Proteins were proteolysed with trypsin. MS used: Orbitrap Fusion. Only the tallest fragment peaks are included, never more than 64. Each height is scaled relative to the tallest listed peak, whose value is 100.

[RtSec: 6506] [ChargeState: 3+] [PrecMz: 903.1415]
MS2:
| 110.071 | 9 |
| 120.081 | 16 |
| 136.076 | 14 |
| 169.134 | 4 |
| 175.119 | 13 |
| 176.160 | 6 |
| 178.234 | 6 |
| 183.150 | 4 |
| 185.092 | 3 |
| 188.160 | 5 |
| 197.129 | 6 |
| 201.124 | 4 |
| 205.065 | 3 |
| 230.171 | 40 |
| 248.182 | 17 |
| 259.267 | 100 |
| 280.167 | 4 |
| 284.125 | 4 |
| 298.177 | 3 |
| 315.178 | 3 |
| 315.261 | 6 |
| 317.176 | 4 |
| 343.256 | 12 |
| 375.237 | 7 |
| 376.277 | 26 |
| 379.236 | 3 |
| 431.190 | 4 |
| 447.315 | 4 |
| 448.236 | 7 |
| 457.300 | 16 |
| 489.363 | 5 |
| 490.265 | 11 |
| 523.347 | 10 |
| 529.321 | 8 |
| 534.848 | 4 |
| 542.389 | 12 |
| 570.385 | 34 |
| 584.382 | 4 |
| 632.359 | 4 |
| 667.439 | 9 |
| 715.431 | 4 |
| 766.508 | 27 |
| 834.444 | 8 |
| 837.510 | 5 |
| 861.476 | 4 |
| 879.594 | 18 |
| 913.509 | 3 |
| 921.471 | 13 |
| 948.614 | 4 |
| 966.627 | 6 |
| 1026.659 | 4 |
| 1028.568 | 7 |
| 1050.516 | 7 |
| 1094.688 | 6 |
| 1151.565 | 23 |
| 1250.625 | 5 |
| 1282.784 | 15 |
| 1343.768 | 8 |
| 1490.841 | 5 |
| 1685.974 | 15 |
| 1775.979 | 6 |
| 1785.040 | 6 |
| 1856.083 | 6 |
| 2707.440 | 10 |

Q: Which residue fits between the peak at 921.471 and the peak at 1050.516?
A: Gap of 129.045 observed, consistent with residue mass 129.043 for glutamate (E).

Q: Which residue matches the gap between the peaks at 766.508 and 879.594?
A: Measured gap 113.086 versus residue mass 113.084: a match to leucine or isoleucine (L/I).

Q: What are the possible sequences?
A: {"(tmt)-LNIPVISAGM(ox)DTVTESAMAIAMAR": "high"}

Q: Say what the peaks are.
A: 175.119 y1 | 230.171 intact tag | 315.261 a1 | 343.256 b1 | 448.236 y4 | 457.300 b2 | 542.389 a3 | 570.385 b3 | 632.359 y6 | 667.439 b4 | 766.508 b5 | 834.444 y8 | 879.594 b6 | 921.471 y9 | 948.614 b7-18 | 966.627 b7 | 1050.516 y10 | 1094.688 b9 | 1151.565 y11 | 1250.625 y12 | 2707.440 precursor

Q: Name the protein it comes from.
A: Inosine-5'-monophosphate dehydrogenase (guaB, P21879), residues 42 to 65.